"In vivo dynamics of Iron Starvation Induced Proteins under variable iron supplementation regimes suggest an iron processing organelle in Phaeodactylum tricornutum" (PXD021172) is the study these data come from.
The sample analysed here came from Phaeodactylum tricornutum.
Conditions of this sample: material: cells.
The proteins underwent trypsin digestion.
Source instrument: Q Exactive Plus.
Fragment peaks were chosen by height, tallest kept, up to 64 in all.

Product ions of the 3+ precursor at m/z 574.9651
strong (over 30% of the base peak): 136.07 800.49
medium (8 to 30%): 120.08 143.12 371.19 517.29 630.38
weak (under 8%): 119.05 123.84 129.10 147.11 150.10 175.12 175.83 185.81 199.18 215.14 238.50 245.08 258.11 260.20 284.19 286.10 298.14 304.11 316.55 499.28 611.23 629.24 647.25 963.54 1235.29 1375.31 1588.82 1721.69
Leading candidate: EDVSDTLYGILEQLK
Confidence in the match: 99%
Alternatives: nothing close
Modified residues: none | Elemental formula: C76H123N17O28 | Calculated monoisotopic mass: 1721.8723 Da | Precursor error: +0.7 ppm | Explained intensity: 75% | Bonds covered: 8 of 14 | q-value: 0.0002 | Protein match: Helicase ATP-binding domain-containing protein (PTTT1_LOCUS40659, A0A8J9X5G1) | Residues: 613-627 | Precursor neutral mass: 1721.873 Da
Assignments:
mz,ion
129.10,y1-H2O
136.07,imm. Y
147.11,y1
215.14,int TL
245.08,b2
258.11,int EQ
260.20,y2
284.19,int GIL
286.10,int SDT-H2O
304.11,int SDT
371.19,int LEQ
499.28,y4-H2O
517.29,y4
629.24,b6-H2O
630.38,y5
647.25,b6
800.49,y7
963.54,y8